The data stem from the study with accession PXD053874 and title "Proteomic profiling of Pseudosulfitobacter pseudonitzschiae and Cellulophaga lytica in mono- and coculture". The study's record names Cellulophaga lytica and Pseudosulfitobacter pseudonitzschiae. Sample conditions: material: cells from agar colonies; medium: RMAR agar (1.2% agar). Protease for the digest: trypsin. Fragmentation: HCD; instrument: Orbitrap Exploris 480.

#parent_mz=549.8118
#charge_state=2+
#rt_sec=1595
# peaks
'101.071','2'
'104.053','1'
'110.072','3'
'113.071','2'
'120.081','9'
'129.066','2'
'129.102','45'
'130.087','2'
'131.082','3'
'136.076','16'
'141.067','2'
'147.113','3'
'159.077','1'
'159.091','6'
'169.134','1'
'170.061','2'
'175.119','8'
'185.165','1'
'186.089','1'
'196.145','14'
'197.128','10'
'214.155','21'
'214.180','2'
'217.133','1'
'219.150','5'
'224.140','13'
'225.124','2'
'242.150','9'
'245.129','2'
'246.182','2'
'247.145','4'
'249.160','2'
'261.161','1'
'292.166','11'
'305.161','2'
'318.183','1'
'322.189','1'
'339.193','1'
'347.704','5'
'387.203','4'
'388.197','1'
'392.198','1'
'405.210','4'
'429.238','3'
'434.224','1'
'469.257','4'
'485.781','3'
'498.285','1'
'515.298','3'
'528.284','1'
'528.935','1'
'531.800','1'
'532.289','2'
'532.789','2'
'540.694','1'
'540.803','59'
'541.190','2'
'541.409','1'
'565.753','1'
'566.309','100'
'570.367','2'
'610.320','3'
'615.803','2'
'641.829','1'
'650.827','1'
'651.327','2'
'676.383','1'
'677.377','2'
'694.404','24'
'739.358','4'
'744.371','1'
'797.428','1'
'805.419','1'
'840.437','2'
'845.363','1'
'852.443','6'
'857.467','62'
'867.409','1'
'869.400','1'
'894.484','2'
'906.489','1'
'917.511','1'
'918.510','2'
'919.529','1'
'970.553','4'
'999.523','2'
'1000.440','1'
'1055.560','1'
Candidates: {"QLYKPFFR": "99%"}
Calculated monoisotopic mass: 1097.6022 Da | Bond coverage: 7 of 7 | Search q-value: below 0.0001 | Organism: Cellulophaga lytica | Precursor neutral mass: 1097.609 Da | Residues whose order the peaks leave open: none
Peak identities: 101.071 -> a1 | 120.081 -> imm. F | 136.076 -> imm. Y | 175.119 -> y1 | 214.155 -> a2 | 217.133 -> int PF-CO | 224.140 -> b2-H2O | 225.124 -> b2-NH3 | 242.150 -> b2 | 245.129 -> int PF | 292.166 -> int YK | 305.161 -> y2-NH3 | 322.189 -> y2 | 339.193 -> y5-NH3 2+ | 347.704 -> y5 2+ | 387.203 -> b3-H2O | 392.198 -> int PFF | 405.210 -> b3 | 429.238 -> y6 2+ | 469.257 -> y3 | 485.781 -> y7 2+ | 515.298 -> b4-H2O | 540.803 -> precursor-H2O 2+ | 566.309 -> y4 | 677.377 -> y5-NH3 | 694.404 -> y5 | 840.437 -> y6-NH3 | 857.467 -> y6 | 906.489 -> b7-H2O | 970.553 -> y7